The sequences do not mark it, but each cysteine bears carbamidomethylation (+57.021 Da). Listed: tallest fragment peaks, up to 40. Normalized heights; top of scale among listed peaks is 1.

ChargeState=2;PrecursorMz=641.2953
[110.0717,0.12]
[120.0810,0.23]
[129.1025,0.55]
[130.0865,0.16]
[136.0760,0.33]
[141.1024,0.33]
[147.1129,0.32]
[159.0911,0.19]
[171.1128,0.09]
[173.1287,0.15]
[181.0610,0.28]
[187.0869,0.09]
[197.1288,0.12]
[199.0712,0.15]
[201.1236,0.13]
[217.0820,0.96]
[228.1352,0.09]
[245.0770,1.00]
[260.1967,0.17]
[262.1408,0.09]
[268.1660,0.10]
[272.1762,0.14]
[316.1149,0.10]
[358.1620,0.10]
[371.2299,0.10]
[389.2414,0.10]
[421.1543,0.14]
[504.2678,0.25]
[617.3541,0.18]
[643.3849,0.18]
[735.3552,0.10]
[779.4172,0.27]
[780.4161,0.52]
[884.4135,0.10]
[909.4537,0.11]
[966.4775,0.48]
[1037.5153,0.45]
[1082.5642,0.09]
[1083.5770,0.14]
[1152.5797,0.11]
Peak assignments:
129.10	y_1-18
130.09	y_1-17
136.08	immonium Y
147.11	y_1
217.08	a_2
245.08	b_2
260.20	y_2
316.11	b_3
358.16	int. LDE
371.23	y_3-18
389.24	y_3
504.27	y_4
617.35	y_5
780.42	y_6
909.45	y_7
966.48	y_8
1037.52	y_9
Candidate: DEAGEYLDELK
Certainty: very high
Mods: none; Chemical formula: C55H84N12O23; Monoisotopic mass: 1280.5772 Da; Error: -0.9 ppm; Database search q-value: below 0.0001; Species: Solanum lycopersicum; Neutral mass: 1280.576 Da

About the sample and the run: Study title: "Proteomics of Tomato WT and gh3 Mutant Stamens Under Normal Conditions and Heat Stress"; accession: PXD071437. The biological material was derived from Solanum lycopersicum. Proteomes of tomato Micro-Tom wild type and gh3 mutant stamens are compared. Stamens from 10 mm buds were sampled under normal conditions and after 5 days of heat stress. The design tests genotype and heat effects. Experimental condition: strain: Micro-Tom; material: stamens from 10 mm floral buds. The sample was digested using trypsin. The data come from Q Exactive.